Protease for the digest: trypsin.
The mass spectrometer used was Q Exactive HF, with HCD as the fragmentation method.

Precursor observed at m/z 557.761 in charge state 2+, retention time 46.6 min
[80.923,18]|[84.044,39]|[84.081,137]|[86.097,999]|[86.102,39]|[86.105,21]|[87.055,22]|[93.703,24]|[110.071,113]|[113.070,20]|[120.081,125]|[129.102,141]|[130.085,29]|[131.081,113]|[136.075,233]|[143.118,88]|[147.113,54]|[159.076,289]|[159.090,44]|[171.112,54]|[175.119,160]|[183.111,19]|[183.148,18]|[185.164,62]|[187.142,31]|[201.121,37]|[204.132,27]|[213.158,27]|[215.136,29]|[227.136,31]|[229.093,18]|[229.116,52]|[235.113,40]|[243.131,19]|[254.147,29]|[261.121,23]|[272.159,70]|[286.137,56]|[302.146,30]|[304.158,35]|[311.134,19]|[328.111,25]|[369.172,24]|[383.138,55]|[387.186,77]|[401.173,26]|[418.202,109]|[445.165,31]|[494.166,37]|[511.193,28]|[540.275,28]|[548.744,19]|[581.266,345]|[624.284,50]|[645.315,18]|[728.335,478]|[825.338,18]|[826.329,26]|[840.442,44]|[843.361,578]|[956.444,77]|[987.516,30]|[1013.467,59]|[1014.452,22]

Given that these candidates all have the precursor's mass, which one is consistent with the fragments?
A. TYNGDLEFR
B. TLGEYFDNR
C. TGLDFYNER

TGLDFYNER, option C.

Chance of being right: 0.99
Ions assigned: {"84.044": "imm E-H2O", "86.097": "imm L/I", "87.055": "imm N", "120.081": "imm F", "131.081": "a2", "136.075": "imm Y", "143.118": "int. GL-CO", "159.076": "b2", "171.112": "int. GL", "175.119": "y1", "201.121": "int. LD-CO", "229.116": "int. LD", "254.147": "b3-H2O", "272.159": "b3", "286.137": "int. GLD", "304.158": "y2", "369.172": "b4-H2O", "387.186": "b4", "401.173": "y3-NH3", "418.202": "y3", "581.266": "y4", "728.335": "y5", "826.329": "y6-NH3", "843.361": "y6", "956.444": "y7", "1013.467": "y8"}